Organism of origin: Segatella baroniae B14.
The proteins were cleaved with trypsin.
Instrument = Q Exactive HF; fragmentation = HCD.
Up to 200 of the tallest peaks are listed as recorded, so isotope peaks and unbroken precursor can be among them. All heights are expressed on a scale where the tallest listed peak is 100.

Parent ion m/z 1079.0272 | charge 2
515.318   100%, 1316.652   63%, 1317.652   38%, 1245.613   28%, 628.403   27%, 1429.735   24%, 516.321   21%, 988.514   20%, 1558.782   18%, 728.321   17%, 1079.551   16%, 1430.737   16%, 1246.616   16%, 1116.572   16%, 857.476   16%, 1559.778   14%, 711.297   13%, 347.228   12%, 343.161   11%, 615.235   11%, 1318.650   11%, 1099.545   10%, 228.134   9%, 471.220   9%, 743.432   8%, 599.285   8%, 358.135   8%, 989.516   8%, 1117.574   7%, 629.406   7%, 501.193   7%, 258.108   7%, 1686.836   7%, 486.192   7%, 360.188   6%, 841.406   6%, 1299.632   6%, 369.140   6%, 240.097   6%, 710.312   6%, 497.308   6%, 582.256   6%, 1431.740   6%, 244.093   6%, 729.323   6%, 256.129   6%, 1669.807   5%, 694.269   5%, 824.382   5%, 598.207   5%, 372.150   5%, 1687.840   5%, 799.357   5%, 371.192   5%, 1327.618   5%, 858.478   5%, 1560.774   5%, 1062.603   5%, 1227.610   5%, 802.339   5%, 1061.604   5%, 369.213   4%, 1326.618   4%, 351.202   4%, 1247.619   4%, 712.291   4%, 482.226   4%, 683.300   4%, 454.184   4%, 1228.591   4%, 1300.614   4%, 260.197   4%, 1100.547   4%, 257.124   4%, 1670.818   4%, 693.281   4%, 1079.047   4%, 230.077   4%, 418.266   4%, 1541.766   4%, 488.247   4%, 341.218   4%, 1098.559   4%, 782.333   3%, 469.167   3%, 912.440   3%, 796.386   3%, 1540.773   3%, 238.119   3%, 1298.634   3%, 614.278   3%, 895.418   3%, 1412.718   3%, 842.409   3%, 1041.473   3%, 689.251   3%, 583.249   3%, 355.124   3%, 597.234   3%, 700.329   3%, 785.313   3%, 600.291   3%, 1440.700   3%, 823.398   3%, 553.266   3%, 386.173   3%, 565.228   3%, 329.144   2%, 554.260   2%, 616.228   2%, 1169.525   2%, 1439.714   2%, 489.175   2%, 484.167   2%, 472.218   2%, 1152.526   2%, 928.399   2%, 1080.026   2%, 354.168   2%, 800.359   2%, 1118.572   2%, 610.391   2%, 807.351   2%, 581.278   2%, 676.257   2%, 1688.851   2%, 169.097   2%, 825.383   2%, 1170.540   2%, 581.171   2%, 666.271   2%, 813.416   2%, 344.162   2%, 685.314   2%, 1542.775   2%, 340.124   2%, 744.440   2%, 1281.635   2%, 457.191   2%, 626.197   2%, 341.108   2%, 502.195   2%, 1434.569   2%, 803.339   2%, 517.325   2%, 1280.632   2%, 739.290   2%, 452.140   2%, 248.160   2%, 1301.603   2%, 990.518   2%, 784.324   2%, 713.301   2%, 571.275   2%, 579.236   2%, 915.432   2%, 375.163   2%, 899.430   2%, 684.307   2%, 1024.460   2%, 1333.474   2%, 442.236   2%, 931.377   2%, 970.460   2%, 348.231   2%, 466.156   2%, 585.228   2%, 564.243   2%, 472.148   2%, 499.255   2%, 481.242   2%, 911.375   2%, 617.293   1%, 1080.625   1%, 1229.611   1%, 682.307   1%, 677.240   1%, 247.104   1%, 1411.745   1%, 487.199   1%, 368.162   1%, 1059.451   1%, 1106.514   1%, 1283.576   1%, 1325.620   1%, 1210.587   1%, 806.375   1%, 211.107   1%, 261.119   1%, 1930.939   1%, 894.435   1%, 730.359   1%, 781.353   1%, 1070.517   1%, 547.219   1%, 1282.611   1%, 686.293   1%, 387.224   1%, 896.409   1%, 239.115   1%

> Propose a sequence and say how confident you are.
INDQQEIAEQMNDLPASLK
Reliability: firm

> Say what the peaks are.
169.097 internal PA; 211.107 b2-NH3; 228.134 b2; 230.077 internal ND; 238.119 internal PAS-H2O; 240.097 internal QE-H2O; 244.093 internal DQ; 256.129 internal PAS; 257.124 internal QQ; 258.108 internal QE; 260.197 y2; 329.144 internal AEQ; 343.161 b3; 344.162 b3 isotope; 347.228 y3; 348.231 y3 isotope; 358.135 internal NDQ; 369.213 internal LPAS; 371.192 internal QEI; 372.150 internal DQQ; 418.266 y4; 471.220 b4; 486.192 internal NDQQ; 487.199 internal NDQQ isotope; 489.175 internal QMND; 497.308 y5-H2O; 499.255 internal QQEI; 501.193 internal DQQE; 502.195 internal DQQE isotope; 515.318 y5; 516.321 y5 isotope; 517.325 y5 2nd isotope; 582.256 b5-NH3; 610.391 y6-H2O; 628.403 y6; 629.406 y6 isotope; 700.329 a6; 710.312 b6-H2O; 711.297 b6-NH3; 728.321 b6; 729.323 b6 isotope; 743.432 y7; 744.440 y7 isotope; 823.398 b7-H2O; 824.382 b7-NH3; 825.383 b7-NH3 isotope; 841.406 b7; 842.409 b7 isotope; 857.476 y8; 858.478 y8 isotope; 894.435 b8-H2O; 895.418 b8-NH3; 899.430 y16-NH3 2+; 912.440 b8; 988.514 y9; 989.516 y9 isotope; 990.518 y9 2nd isotope; 1024.460 b9-NH3; 1070.517 precursor-NH3 2+; 1098.559 y10-H2O; 1099.545 y10-NH3; 1100.547 y10-NH3 isotope; 1116.572 y10; 1117.574 y10 isotope; 1118.572 y10 2nd isotope; 1152.526 b10-NH3; 1227.610 y11-H2O; 1228.591 y11-NH3; 1245.613 y11; 1246.616 y11 isotope; 1247.619 y11 2nd isotope; 1298.634 y12-H2O; 1299.632 y12-NH3; 1316.652 y12; 1317.652 y12 isotope; 1318.650 y12 2nd isotope; 1412.718 y13-NH3; 1429.735 y13; 1430.737 y13 isotope; 1431.740 y13 2nd isotope; 1540.773 y14-H2O; 1541.766 y14-H2O isotope; 1542.775 y14-H2O 2nd isotope; 1558.782 y14; 1559.778 y14 isotope; 1560.774 y14 2nd isotope; 1669.807 y15-NH3; 1670.818 y15-NH3 isotope; 1686.836 y15; 1687.840 y15 isotope; 1688.851 y15 2nd isotope

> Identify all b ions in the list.
b2, b3, b4, b6, b7 and b8.

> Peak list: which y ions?
y2, y3, y4, y5, y6, y7, y8, y9, y10, y11, y12, y13, y14 and y15.

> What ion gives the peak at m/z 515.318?
Assignment for m/z 515.318: y5, i.e. the last 5 residues (PASLK), charge 1+.

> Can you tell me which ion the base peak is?
The peak at m/z 515.318 is y5: the last 5 residues (PASLK), charge 1+.